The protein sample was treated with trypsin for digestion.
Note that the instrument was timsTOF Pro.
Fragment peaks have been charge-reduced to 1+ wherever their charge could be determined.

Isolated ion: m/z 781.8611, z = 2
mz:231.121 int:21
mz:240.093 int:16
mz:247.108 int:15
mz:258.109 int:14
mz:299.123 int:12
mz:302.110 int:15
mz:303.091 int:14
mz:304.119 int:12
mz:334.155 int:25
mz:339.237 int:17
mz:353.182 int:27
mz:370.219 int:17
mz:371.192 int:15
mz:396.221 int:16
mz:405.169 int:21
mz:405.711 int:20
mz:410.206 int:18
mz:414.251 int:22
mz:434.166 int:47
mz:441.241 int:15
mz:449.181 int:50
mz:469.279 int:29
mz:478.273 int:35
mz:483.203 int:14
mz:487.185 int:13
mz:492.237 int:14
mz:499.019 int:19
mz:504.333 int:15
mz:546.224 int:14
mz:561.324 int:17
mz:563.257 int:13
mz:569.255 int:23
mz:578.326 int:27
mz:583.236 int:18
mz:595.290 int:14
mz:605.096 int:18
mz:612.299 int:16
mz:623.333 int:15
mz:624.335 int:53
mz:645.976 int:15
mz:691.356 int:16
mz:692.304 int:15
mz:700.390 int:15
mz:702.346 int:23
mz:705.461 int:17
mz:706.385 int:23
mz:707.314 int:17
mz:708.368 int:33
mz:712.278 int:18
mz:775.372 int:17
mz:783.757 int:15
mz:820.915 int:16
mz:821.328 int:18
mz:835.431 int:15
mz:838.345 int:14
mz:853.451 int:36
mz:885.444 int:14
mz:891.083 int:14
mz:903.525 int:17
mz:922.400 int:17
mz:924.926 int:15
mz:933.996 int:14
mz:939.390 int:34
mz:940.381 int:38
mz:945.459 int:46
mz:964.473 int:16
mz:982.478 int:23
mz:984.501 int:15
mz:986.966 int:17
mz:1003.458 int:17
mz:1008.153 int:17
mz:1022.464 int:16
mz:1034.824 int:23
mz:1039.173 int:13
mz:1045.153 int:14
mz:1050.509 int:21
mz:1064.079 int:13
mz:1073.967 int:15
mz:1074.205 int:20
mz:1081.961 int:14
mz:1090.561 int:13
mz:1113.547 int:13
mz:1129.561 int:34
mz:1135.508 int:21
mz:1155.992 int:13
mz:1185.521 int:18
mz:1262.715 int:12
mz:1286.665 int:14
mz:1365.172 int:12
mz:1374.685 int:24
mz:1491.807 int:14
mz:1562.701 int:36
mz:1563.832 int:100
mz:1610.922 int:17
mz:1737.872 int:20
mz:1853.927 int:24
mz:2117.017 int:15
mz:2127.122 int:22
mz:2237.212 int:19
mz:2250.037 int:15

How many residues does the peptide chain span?
It has 13 residues.

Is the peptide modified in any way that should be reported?
No, nothing to report.

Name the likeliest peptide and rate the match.
EQLGPVTQEFWDN (almost certain)

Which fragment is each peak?
240.093,b2-H2O+
258.109,b2+
353.182,b3-H2O+
371.192,b3+
410.206,b4-H2O+
434.166,y3+
449.181,int. FWD
624.335,b6+
702.346,int. PVTQEF
708.368,b7-NH3+
835.431,b8-H2O+
838.345,y6+
853.451,b8+
939.390,y7+
964.473,b9-H2O+
982.478,b9+
1129.561,b10+
1135.508,y9+